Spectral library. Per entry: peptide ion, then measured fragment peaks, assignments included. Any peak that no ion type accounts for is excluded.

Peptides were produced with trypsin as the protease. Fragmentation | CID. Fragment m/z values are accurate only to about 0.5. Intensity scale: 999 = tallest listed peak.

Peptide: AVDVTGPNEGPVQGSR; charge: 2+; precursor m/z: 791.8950
286.15 172 b3
319.13 240 y3
357.14 125 a4
385.10 146 b4
447.14 405 y4
458.15 65 a5
468.10 142 b5-H2O
486.17 427 b5
487.19 125 b5 M+1
521.20 75 y10^2
525.23 86 b6-H2O
543.20 176 b6
544.11 78 b6 M+1
599.96 521 y12^2
640.35 77 b7
643.26 336 y6
649.55 387 y13^2
700.33 765 y7
701.25 350 y7 M+1
706.87 449 y14^2
754.21 125 b8
782.70 184 precursor-H2O^2
829.40 162 y8
830.42 77 y8 M+1
866.33 132 b9-NH3
867.35 73 b9-NH3 M+1
883.37 343 b9
884.30 162 b9 M+1
923.33 90 b10-NH3
940.34 105 b10
1040.44 582 y10
1041.37 429 y10 M+1
1097.47 999 y11
1098.43 771 y11 M+1
1198.44 540 y12
1264.49 180 b13
1265.52 87 b13 M+1
Est. probability: 99%

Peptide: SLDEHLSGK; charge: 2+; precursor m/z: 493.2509
173.02 285 a2
201.09 121 b2
204.18 38 y2
291.18 148 y3
316.15 94 b3
393.28 308 y7^2
404.19 91 y4
427.04 56 b4-H2O
449.71 88 y8^2
485.13 999 precursor-NH3^2
541.21 71 y5
582.16 74 b5
670.32 127 y6
671.29 57 y6 M+1
695.28 73 b6
785.29 454 y7
786.33 230 y7 M+1
Est. probability: 99%

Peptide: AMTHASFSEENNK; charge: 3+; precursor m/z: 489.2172
276.10 43 a3
360.55 207 y6^2
375.13 110 y3
408.29 101 b8-H2O^2
434.15 138 y7^2
477.99 439 y8^2
483.30 999 precursor-H2O^3
504.23 194 y4
546.33 89 b10^2
615.19 75 y5-H2O
632.46 438 y11^2
633.16 270 y5
633.99 133 y5 M+1
720.30 195 y6
721.27 52 y6 M+1
728.22 172 b7-H2O
746.14 137 b7
747.29 47 b7 M+1
Est. probability: 99%